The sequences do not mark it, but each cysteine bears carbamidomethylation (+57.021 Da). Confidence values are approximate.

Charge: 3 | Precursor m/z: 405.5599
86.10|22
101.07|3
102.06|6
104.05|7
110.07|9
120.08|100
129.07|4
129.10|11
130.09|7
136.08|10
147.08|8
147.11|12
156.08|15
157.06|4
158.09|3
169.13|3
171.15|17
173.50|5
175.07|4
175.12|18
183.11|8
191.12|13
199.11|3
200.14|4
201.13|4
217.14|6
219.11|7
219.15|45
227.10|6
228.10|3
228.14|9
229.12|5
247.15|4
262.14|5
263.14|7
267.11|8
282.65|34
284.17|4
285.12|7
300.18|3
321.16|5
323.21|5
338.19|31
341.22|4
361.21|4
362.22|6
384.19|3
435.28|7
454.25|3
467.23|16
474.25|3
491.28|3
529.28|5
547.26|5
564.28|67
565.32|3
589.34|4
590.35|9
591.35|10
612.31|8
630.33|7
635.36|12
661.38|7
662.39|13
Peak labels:
- imm. L/I, 86.10
- a1, 101.07
- imm. M, 104.05
- imm. H, 110.07
- y1-H2O, 129.10
- y1-NH3, 130.09
- y1, 147.11
- a2, 200.14
- b2, 228.14
- y2, 284.17
- b3-H2O, 323.21
- y3-NH3, 338.19
- b3, 341.22
- b4-H2O, 454.25
- y5, 529.28
- y6, 630.33
Matches:
1. QVLMITSSAHK: 0.99
Elemental formula: C52H91N15O16S | Theoretical neutral mass: 1213.6489 Da | Precursor error: +7.4 ppm | Share of listed intensity explained: 21% | Backbone bonds with an ion: 6 of 10 | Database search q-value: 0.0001 | Protein: Diphosphoinositol polyphosphate phosphohydrolase DDP1 (DDP1, Q99321) | Position in protein: 46-56

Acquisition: Sample source (organism): Saccharomyces cerevisiae. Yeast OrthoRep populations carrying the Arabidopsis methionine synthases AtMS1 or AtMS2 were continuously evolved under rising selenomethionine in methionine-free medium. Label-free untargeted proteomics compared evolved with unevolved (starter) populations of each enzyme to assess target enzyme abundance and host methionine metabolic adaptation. Sample conditions: method: nano C18 LC, Orbitrap Fusion DDA, label-free. The proteins underwent trypsin digestion. Dissociation method: HCD.